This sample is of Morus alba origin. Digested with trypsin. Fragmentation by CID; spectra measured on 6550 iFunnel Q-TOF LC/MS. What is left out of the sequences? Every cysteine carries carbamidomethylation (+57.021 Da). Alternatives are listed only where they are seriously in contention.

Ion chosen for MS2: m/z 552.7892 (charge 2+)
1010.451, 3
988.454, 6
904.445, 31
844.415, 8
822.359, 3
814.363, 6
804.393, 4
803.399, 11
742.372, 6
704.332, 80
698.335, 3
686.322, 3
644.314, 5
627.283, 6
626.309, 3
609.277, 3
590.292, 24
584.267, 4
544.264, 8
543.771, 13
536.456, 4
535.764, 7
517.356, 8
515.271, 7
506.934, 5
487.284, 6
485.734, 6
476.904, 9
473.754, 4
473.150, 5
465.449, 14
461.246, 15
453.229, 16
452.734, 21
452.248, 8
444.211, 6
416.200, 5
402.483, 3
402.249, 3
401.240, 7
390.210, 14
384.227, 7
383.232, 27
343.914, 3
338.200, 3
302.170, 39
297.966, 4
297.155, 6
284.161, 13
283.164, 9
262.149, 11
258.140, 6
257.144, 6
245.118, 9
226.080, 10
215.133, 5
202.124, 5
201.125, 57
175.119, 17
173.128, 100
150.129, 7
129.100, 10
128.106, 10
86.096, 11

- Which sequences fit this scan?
  1. SITVNEAQSR (0.99)

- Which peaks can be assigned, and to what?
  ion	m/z
y(1)	175.119
y(2)	262.149
y(3)	390.210
y(4)	461.246
y(5)	590.292
y(6)	704.332
y(7)	803.399
y(8)	904.445
b(2)	201.125
b(3)	302.170
b(4)	401.240
y(6)-18	686.322
b(3)-18	284.161
b(4)-18	383.232
b(6)-18	626.309
b(7)-17	698.335
a(2)	173.128
internal-TVNE	444.211
immonium L/I	86.096

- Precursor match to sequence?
  Expected m/z 552.7858; deviation +6.1 ppm.

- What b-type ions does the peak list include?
  b2, b3 and b4.

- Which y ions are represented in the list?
  y1, y2, y3, y4, y5, y6, y7 and y8.

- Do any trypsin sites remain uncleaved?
  The peptide contains none.